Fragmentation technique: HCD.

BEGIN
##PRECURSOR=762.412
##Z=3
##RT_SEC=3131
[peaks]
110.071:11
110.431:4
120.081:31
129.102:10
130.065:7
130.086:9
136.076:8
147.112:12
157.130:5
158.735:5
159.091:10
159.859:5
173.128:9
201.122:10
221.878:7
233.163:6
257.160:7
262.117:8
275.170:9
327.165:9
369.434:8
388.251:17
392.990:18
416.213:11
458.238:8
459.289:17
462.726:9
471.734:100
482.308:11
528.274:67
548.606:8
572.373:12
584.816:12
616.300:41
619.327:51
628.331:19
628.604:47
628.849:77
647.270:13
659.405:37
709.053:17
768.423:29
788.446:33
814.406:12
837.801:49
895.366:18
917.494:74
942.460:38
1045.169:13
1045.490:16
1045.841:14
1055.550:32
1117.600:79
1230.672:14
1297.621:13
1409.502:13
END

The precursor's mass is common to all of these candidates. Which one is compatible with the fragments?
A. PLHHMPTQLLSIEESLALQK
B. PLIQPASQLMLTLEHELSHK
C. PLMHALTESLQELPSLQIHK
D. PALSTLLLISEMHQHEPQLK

A fits best. Matches among the b and y ions: 18 for A, 2 for B, 1 for C and 2 for D.

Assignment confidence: 0.99
Annotated peaks: {"471.73": "b8 2+", "1117.60": "y10", "917.49": "y8", "528.27": "b9 2+", "619.33": "b11-H2O 2+", "616.30": "b5", "942.46": "b8", "659.41": "y6", "788.45": "y7", "1055.55": "b9", "628.33": "b11 2+", "388.25": "y3", "459.29": "y4", "1230.67": "y11", "584.82": "b10 2+", "814.41": "b7", "147.11": "y1", "572.37": "y5", "110.07": "immonium H", "129.10": "y1-H2O", "201.12": "LS internal", "462.73": "b8-H2O 2+", "130.09": "y1-NH3", "327.17": "PTQ internal", "275.17": "y2", "173.13": "LS-CO internal", "257.16": "y2-H2O"}